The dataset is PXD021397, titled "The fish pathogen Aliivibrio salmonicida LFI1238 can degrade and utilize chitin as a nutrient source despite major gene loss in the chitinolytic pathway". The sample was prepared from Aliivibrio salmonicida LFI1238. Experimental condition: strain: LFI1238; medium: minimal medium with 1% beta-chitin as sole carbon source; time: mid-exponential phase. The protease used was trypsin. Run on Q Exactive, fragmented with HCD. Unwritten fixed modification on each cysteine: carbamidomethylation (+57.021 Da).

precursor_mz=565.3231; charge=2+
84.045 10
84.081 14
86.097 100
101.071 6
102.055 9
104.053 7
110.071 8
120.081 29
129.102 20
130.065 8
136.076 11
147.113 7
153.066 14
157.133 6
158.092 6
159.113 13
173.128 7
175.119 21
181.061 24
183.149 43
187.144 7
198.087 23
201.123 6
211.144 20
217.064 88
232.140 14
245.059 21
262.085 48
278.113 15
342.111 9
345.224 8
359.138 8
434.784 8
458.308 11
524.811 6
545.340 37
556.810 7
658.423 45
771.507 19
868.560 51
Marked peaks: imm(L/I) = 86.097 | y8 = 868.560 | b2 = 262.085 | y6 = 658.423 | int. PI-CO = 183.149 | y5 = 545.340 | b2-CH4SO = 198.087 | y1 = 175.119 | b2-NH3 = 245.059 | int. PI = 211.144 | y7 = 771.507 | y2 = 232.140 | y4 = 458.308 | b3-NH3 = 342.111 | y3 = 345.224 | y8++ = 434.784 | b3 = 359.138 | imm(M) = 104.053 | int. LS-CO = 173.128 | p-NH3++ = 556.810 | int. LS = 201.123 | y1-NH3 = 158.092
Putative peptide: M[+15.9949]NPILSLIGR (prob. 99%)
Chemical formula: C49H88N14O14S | Calculated monoisotopic mass: 1128.6325 Da | Error: -0.8 ppm | Share of listed intensity explained: 64% | Bonds covered: 8 of 9 | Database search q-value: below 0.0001 | Protein match: Polysaccharide biosynthesis protein (VSAL_I0172, B6EPC9) | Protein positions: 1-10 | Taxon: Aliivibrio salmonicida | Neutral mass: 1128.632 Da | Order not shown by the fragments: M1-N2